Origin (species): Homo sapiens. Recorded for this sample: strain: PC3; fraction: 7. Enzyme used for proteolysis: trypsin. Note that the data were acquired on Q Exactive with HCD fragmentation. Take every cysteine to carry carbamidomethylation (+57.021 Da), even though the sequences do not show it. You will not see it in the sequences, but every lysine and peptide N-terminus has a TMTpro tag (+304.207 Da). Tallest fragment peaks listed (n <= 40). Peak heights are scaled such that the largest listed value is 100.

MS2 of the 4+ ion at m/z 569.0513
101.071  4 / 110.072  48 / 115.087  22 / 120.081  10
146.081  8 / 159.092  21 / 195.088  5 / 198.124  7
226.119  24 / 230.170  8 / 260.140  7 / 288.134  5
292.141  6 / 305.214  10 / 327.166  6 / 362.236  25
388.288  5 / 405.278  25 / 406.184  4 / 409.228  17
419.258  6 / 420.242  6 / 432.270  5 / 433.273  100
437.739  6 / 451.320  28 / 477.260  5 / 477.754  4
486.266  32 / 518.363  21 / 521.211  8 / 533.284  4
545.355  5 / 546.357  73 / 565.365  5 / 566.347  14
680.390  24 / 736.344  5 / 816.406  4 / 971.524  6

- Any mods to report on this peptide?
  No reportable modification.

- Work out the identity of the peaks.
  y(1) 451.320 | y(2) 566.347 | y(3) 680.390 | y(4) 2+ 409.228 | y(5) 2+ 437.739 | y(6) 971.524 | y(6) 2+ 486.266 | b(1) 362.236 | b(2) 433.273 | b(3) 546.357 | y(6)-H2O 2+ 477.260 | y(6)-NH3 2+ 477.754 | a(2) 405.278 | a(3) 518.363 | internal-GH 195.088 | internal-PQ-CO 198.124 | internal-PQ 226.119 | internal-TW-CO 260.140 | internal-TW 288.134 | internal-PGH 292.141 | internal-PQT 327.166 | internal-PGHN 406.184 | internal-PGHND 521.211 | Q immonium 101.071 | H immonium 110.072 | W immonium 159.092 | cleaved tag 305.214

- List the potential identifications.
  * GAIPQTWEDPGHNDK 99%

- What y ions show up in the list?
  y1, y2, y3, y4, y5 and y6.

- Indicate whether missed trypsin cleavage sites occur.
  None present.

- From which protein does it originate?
  Inorganic pyrophosphatase (PPA1, Q15181), residues 95 to 109.

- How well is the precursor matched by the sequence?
  The calculated value is m/z 569.0506, and the resulting error is +1.2 ppm.